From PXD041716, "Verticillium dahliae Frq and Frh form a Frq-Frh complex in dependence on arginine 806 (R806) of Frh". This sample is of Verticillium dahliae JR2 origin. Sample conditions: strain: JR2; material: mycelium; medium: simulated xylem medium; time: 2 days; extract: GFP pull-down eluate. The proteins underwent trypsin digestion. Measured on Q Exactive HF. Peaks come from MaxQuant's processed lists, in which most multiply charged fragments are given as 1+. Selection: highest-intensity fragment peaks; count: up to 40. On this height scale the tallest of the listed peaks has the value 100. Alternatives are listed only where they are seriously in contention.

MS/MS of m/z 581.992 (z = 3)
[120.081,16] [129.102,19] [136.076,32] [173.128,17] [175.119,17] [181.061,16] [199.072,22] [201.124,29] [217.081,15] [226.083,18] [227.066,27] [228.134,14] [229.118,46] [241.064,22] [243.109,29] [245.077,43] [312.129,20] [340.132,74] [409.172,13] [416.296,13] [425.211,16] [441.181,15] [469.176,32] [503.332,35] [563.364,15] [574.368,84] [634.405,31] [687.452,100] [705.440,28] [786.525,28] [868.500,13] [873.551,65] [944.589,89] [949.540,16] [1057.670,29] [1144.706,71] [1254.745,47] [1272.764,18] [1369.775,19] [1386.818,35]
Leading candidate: EDINQSLASVLASLRK (near certain)
Monoisotopic mass: 1742.9527 Da | Bond coverage: 12 of 15 | Measured neutral mass: 1742.954 Da
Explained peaks: 687.452 = y6+, 944.589 = y9+, 574.368 = y5+, 1144.706 = y11+, 873.551 = y8+, 1254.745 = y12-H2O+, 229.118 = int. DI, 245.077 = b2+, 503.332 = y4+, 1386.818 = y13+, 243.109 = int. NQ, 201.124 = int. SL, 1057.670 = y10+, 786.525 = y7+, 227.066 = b2-H2O+, 1369.775 = y13-NH3+, 129.102 = y1-H2O+, 1272.764 = y12+, 173.128 = int. SL-CO, 217.081 = a2+, 228.134 = int. IN, 416.296 = y3+